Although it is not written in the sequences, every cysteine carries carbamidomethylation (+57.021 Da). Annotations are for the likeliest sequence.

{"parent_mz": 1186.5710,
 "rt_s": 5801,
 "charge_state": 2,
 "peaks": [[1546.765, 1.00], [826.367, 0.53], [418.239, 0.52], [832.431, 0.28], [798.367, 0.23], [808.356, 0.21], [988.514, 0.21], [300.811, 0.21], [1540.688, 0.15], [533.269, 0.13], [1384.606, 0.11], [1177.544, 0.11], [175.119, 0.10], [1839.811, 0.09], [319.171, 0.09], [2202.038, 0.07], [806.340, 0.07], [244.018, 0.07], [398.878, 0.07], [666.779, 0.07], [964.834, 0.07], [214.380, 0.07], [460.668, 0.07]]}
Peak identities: 175.119 y1+, 319.171 y3+, 418.239 y4+, 533.269 y5+, 798.367 a8+, 808.356 b8-H2O+, 826.367 b8+, 832.431 y7+, 988.514 y9+, 1177.544 prec-H2O++, 1384.606 b13+, 1540.688 b15+, 1546.765 y14+, 2202.038 y20+
Assignment: VASEQSSHPTCTVGVWIDVGSR - 90%
PTMs: only the fixed ones; Molecular formula: C100H158N30O35S; From protein: Cytochrome b-c1 complex subunit 1, mitochondrial (Uqcrc1, Q68FY0); Protein positions: 59-80; Protein's organism: Rattus norvegicus; Neutral mass: 2371.127 Da; Stretches of unproven order: V1-A2, S3-H8, P9-V13, G14-V15, W16-I17, G20-S21

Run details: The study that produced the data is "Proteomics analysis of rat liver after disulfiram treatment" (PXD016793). Species: Rattus norvegicus. Recorded for this sample: strain: Sprague-Dawley; material: liver; treatment: none (standard diet alone); dose: 0 mg/kg body weight; medium: standard diet; time: 12 weeks. Peptides were generated by digestion with trypsin. Acquired on Q Exactive with HCD.